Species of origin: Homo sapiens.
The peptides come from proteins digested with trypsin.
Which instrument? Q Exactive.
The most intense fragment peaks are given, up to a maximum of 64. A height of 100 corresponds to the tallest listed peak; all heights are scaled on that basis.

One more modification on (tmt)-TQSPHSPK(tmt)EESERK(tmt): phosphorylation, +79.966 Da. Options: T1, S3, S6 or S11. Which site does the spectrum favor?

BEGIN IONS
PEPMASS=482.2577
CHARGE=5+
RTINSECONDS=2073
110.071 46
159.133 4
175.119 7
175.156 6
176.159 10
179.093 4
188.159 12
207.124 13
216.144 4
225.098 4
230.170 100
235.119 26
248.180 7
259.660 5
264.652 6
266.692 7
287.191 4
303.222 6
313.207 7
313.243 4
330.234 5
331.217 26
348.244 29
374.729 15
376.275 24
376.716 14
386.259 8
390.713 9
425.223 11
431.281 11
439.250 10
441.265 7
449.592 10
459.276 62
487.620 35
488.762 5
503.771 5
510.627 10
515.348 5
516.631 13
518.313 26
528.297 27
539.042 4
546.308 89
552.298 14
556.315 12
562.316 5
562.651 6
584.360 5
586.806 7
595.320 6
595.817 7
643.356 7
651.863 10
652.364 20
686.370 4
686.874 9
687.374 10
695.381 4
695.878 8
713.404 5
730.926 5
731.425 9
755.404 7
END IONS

Agreement with b5(2+) at 390.713, b3 at 546.308 and b4 at 643.356 is found for S6 but not for S3. Placement on S6 fits b5(2+) at 390.713, b2 at 459.276 and b3 at 546.308; placement on T1 does not. Evidence: y4(2+) at 374.729, y5(2+) at 439.250 and y8(3+) at 487.620. Fits S6. Does not fit S11. S6 is the modified position, so the peptide reads (tmt)-TQSPHS(ph)PK(tmt)EESERK(tmt).

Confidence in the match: 0.98
Interpreted peaks:
230.17,cleaved tag
546.31,b3
459.28,b2
110.07,imm. H
487.62,y8(3+)
528.30,b3-H2O
518.31,a3
235.12,int PH
331.22,b1
376.28,y1
374.73,y4(2+)
207.12,int PH-CO
431.28,a2
425.22,b6-H3PO4(2+)
439.25,y5(2+)
731.43,y4-NH3
390.71,b5(2+)
441.27,b2-H2O
266.69,y2(2+)
643.36,b4
303.22,a1
515.35,y2-NH3
503.77,y6(2+)
713.40,int PK(tmt)EE
730.93,y8(2+)
584.36,int PK(tmt)E